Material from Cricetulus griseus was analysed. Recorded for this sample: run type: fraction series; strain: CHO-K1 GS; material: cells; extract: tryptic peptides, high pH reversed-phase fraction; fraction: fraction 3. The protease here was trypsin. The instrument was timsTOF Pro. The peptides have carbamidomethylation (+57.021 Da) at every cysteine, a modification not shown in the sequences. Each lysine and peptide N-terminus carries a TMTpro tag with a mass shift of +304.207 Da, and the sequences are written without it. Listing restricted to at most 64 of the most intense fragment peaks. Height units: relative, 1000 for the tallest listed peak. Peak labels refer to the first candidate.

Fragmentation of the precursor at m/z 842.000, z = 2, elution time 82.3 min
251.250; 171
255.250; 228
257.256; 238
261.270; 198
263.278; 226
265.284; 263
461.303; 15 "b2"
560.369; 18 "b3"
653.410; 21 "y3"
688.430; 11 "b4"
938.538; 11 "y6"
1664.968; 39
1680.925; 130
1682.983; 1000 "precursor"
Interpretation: GVVQGGLDTTK (prob. 0.90)
Modified residues: only the fixed ones | Formula: C61[13C]14H129N15[15N]4O23 | Monoisotopic mass: 1681.9860 Da | Intensity explained: 42% | Bond coverage: 5 of 10 | Taxon: Cricetulus griseus | Order taken from the database: G1-V2, G6-D8, T9-K11